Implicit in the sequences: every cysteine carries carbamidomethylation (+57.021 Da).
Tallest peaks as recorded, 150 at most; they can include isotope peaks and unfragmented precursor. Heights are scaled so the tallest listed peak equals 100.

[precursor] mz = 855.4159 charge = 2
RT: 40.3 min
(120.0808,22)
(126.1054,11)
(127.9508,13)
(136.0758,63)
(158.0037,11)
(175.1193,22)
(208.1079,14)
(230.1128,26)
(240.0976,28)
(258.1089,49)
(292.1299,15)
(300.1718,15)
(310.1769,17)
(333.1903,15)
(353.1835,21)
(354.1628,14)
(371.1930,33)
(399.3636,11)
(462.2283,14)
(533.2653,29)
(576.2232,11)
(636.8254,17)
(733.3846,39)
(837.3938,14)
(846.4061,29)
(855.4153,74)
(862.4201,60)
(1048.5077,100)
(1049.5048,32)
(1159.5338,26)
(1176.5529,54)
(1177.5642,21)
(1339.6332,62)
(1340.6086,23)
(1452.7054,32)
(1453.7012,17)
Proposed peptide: QELYQWETVAESAR - near certain, 99%
Modifications: none; Calculated monoisotopic mass: 1708.8057 Da; Error: +6.8 ppm; Intensity explained: 83%; Backbone bonds with an ion: 10 of 13; Measured neutral mass: 1708.817 Da
What each peak is: 1048.5077 is y(9) | 855.4153 is precursor++ | 136.0758 is imm Y | 1339.6332 is y(11) | 862.4201 is y(8) | 1176.5529 is y(10) | 258.1089 is b(2) | 733.3846 is y(7) | 371.1930 is b(3) | 1452.7054 is y(12) | 1049.5048 is y(9) M+1 | 533.2653 is y(5) | 846.4061 is precursor-H2O++ | 240.0976 is b(2)-H2O | 1159.5338 is b(9)-H2O | 230.1128 is a(2) | 175.1193 is y(1) | 353.1835 is b(3)-H2O | 1177.5642 is y(10) M+1 | 1453.7012 is y(12) M+1 | 333.1903 is y(3) | 292.1299 is YQ internal | 462.2283 is y(4) | 354.1628 is b(3)-NH3

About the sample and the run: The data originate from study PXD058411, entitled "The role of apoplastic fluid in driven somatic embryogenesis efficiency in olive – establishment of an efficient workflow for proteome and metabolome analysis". organism=Olea europaea subsp. europaea. Recorded for this sample: strain: cultivar Galega vulgar, embryogenic line; material: conditioned culture medium (secretome). Protease: trypsin. Data were collected on Orbitrap Exploris 240.